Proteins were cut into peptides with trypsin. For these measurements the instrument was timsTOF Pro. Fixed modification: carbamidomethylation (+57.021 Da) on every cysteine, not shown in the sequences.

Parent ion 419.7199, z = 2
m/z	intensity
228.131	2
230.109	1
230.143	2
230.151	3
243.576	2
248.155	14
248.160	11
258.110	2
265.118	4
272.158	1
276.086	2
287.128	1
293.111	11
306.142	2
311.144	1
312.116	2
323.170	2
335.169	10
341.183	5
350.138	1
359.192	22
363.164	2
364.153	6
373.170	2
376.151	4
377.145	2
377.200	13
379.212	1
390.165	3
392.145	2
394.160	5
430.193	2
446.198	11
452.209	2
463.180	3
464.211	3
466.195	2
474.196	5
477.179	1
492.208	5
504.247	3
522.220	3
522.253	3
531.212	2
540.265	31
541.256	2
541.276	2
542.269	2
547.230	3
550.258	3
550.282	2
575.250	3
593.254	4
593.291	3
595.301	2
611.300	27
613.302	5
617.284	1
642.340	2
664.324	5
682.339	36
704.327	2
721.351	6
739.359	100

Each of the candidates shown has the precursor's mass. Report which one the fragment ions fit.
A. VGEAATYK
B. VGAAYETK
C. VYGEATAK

Pick B, VGAAYETK. Ion matches (b and y): 2 for A, 7 for B and 1 for C.

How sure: secure, 99%
Fragment annotation:
739.359	y7
682.339	y6
540.265	y4
611.300	y5
359.192	y3-H2O
377.200	y3
248.160	y2
293.111	YE internal
721.351	y7-H2O
394.160	YET internal
664.324	y6-H2O
376.151	YET-H2O internal
265.118	YE-CO internal
593.291	y5-H2O
522.253	y4-H2O
230.151	y2-H2O
363.164	GAAY internal
306.142	AAY internal
228.131	b3